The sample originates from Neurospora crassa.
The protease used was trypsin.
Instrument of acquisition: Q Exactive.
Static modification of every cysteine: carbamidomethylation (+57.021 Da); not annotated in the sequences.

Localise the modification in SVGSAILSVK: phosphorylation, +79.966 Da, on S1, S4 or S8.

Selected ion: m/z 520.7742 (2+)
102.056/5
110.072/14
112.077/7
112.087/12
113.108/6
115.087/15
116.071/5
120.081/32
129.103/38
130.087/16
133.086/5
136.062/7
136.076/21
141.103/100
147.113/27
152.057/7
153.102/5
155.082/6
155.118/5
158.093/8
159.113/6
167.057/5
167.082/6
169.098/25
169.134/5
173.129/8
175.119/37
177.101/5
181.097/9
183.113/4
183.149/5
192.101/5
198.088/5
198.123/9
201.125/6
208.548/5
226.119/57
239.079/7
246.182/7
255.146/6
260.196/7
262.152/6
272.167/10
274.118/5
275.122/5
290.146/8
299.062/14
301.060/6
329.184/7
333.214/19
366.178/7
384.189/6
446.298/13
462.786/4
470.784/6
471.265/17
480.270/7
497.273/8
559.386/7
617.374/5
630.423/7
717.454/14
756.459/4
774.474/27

y7 at 717.454 and y8 at 774.474 can be explained by S1 but not by S4. When tested against y3 at 333.214, y7 at 717.454 and y8 at 774.474, the placement at S1 holds and the placement at S8 does not. The residue carrying it is S1: S(+79.97)VGSAILSVK.

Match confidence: secure
Annotation: {"147.113": "y1", "246.182": "y2", "333.214": "y3", "446.298": "y4", "559.386": "y5", "630.423": "y6", "717.454": "y7", "774.474": "y8", "129.103": "y1-H2O", "130.087": "y1-NH3", "756.459": "y8-H2O", "169.098": "b2-H3PO4", "226.119": "b3-H3PO4", "384.189": "b5-H3PO4", "497.273": "b6-H3PO4", "239.079": "a2", "329.184": "int. GSAI"}